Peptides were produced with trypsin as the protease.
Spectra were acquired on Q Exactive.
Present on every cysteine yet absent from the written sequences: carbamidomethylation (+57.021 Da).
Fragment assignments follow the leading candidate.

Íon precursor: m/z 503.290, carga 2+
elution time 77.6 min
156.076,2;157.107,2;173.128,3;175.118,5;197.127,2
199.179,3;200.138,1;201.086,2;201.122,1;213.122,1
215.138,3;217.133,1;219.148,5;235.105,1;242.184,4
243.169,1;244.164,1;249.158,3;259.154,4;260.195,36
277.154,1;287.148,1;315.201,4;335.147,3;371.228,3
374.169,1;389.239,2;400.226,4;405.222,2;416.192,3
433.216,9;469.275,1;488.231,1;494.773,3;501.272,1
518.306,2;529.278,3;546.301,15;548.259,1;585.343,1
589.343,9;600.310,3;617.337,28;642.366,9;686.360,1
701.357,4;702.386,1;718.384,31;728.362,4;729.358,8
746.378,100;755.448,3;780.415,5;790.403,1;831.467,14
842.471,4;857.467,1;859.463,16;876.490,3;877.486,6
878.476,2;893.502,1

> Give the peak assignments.
260.20: y2 +LK
389.24: y3 +E
433.22: b3 +RFE
546.30: b4 +L
617.34: b5 +A
746.38: b6 +E
859.46: b7 +L
242.18: y2-18
243.17: y2-17
371.23: y3-18
287.15: b2-17
416.19: b3-17
529.28: b4-17
600.31: b5-17
728.36: b6-18
729.36: b6-17
405.22: a3
518.31: a4
589.34: a5
718.38: a6
831.47: a7
494.77: prec-17(2+)
201.09: int. AE

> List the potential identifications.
{"RFELAELK": "fairly confident, 95%"}